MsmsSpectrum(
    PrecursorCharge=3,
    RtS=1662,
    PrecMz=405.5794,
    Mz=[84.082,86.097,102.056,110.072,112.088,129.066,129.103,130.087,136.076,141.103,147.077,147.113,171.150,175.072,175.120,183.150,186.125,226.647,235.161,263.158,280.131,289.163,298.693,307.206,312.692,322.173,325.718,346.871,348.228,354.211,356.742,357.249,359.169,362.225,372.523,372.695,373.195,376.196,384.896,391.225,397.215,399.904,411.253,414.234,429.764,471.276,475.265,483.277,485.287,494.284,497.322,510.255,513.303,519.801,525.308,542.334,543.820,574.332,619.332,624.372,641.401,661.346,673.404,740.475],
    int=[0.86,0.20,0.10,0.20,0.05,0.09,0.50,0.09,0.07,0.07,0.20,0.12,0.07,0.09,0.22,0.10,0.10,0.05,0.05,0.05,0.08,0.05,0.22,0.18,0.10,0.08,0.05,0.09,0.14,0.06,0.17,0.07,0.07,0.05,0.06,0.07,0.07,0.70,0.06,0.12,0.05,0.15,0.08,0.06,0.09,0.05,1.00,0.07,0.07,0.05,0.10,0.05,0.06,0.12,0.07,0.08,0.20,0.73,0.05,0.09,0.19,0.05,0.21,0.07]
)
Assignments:
mz,ion
84.082,imm. K-NH3
102.056,imm. E
112.088,imm. R-NH3
175.120,y1
263.158,b4-NH3^2
289.163,y2
312.692,b5-NH3^2
359.169,y3-NH3
362.225,b6-NH3^2
376.196,y3
399.904,precursor-NH3^3
414.234,internal-VEK(+57.02)
429.764,y7^2
475.265,y4
494.284,y8^2
513.303,internal-VEK(+57.02)V
525.308,b4-NH3
542.334,b4
543.820,y9^2
574.332,y5
624.372,b5-NH3
641.401,b5
673.404,y6
740.475,b6
Rank 1: KVEK(+57.02)VVVSNR
Estimated confidence: tentative
Alternative assignments: KVE(+57.02)KVVVSNR (doubtful)
Measured neutral mass: 1213.716 Da

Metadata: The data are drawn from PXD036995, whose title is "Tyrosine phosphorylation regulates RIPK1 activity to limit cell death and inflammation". Material from Homo sapiens was analysed. Experimental condition: strain: HEK293T; material: cells; genotype: overexpression of Flag-tagged human RIPK1; treatment: anti-Flag pull-down of Flag-RIPK1; extract: anti-Flag immunoprecipitate, in-gel tryptic digest. The peptides come from proteins digested with trypsin. Note that the data were acquired on Orbitrap Fusion with HCD fragmentation.